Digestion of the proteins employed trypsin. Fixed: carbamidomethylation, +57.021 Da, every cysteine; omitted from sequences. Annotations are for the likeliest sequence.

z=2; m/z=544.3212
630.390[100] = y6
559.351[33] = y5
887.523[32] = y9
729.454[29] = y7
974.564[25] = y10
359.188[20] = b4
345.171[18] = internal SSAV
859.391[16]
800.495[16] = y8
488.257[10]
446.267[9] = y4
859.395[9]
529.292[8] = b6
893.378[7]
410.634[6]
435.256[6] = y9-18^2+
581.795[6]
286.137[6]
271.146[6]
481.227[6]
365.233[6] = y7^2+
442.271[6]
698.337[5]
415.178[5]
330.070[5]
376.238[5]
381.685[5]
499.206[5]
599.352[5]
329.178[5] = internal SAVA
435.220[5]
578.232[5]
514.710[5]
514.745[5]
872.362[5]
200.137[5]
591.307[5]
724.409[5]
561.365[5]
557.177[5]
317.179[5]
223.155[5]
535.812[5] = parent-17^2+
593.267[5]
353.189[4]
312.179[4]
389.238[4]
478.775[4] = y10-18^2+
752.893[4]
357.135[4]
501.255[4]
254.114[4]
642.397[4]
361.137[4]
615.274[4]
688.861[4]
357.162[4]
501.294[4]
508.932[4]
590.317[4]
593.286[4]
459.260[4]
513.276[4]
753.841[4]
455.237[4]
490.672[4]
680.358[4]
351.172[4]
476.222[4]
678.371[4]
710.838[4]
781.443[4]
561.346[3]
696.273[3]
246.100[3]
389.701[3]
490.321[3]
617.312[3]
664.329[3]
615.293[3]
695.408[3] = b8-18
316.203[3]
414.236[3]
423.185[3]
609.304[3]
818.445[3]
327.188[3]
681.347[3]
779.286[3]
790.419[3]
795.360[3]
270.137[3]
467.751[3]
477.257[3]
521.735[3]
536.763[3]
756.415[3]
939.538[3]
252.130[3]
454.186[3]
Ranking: {"ISSAVALATVR": "almost certain, 99%"}
Molecular formula: C47H86N14O15 | Mass error: -10.9 ppm | Intensity explained: 46% | Backbone bonds with an ion: 7 of 10 | Precursor neutral mass: 1086.628 Da | Residues the ladder does not order: A8-R11